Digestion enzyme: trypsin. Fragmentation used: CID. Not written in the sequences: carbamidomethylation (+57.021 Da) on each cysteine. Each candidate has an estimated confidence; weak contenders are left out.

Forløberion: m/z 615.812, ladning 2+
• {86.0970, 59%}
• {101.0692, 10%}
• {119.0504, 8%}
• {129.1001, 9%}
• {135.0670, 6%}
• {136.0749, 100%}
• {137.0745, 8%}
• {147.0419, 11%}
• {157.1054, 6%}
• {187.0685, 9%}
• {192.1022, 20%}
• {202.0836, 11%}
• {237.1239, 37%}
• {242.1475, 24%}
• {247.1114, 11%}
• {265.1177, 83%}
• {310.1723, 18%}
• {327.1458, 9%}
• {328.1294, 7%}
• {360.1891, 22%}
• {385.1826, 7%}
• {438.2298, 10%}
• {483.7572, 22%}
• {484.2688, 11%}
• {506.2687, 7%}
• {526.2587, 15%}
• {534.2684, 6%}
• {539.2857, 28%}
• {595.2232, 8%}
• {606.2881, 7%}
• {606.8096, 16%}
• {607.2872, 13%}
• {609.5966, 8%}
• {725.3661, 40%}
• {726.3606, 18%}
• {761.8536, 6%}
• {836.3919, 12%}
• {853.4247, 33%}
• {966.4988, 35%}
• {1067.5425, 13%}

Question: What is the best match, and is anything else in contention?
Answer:
- YTLQWTQYK (confident)

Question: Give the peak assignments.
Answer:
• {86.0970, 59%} [imm L/I]
• {101.0692, 10%} [none]
• {119.0504, 8%} [none]
• {129.1001, 9%} [none]
• {135.0670, 6%} [none]
• {136.0749, 100%} [imm Y]
• {137.0745, 8%} [none]
• {147.0419, 11%} [none]
• {157.1054, 6%} [none]
• {187.0685, 9%} [none]
• {192.1022, 20%} [none]
• {202.0836, 11%} [none]
• {237.1239, 37%} [a2]
• {242.1475, 24%} [none]
• {247.1114, 11%} [b2-H2O]
• {265.1177, 83%} [b2]
• {310.1723, 18%} [y2]
• {327.1458, 9%} [none]
• {328.1294, 7%} [none]
• {360.1891, 22%} [b3-H2O]
• {385.1826, 7%} [none]
• {438.2298, 10%} [y3]
• {483.7572, 22%} [y7^2]
• {484.2688, 11%} [none]
• {506.2687, 7%} [b4]
• {526.2587, 15%} [none]
• {534.2684, 6%} [none]
• {539.2857, 28%} [y4]
• {595.2232, 8%} [none]
• {606.2881, 7%} [none]
• {606.8096, 16%} [p-H2O^2]
• {607.2872, 13%} [p-NH3^2]
• {609.5966, 8%} [none]
• {725.3661, 40%} [y5]
• {726.3606, 18%} [none]
• {761.8536, 6%} [none]
• {836.3919, 12%} [y6-NH3]
• {853.4247, 33%} [y6]
• {966.4988, 35%} [y7]
• {1067.5425, 13%} [y8]